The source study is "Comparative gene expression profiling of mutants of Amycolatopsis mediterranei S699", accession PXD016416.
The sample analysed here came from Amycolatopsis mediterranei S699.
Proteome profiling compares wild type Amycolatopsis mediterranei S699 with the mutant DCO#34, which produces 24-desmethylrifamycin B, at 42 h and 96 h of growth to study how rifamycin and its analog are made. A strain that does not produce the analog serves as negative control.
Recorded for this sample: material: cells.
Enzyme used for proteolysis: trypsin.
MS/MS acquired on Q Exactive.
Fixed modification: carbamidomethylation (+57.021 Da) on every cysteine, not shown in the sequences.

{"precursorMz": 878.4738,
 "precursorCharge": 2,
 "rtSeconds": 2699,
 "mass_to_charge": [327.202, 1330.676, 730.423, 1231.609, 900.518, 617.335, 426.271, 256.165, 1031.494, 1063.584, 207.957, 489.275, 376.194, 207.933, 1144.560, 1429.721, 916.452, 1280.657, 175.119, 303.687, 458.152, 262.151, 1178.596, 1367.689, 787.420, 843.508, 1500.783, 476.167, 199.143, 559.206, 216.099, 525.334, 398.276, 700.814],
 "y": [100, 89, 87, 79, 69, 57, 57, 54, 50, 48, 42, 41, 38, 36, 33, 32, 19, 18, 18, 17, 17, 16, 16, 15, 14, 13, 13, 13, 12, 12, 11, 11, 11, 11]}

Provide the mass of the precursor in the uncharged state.
That works out to 1754.933 Da: (m/z − 1.00728) × 2.

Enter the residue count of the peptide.
16 residues long.

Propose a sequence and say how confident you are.
GVVAVVSLDEYQAHLR (prob. 99%)

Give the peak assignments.
175.119 is y1; 199.143 is internal-VV; 256.165 is b3; 327.202 is b4; 398.276 is a5; 426.271 is b5; 525.334 is b6; 787.420 is y6; 916.452 is y7; 1031.494 is y8; 1144.560 is y9; 1231.609 is y10; 1330.676 is y11; 1429.721 is y12; 1500.783 is y13
Probable second peptide in the scan: NTDGSTDYGILQINSR, charge 2, m/z 877.42; its peaks: 216.099 is b2; 262.151 is y2; 376.194 is y3; 489.275 is y4; 617.335 is y5; 730.423 is y6; 843.508 is y7; 900.518 is y8; 1063.584 is y9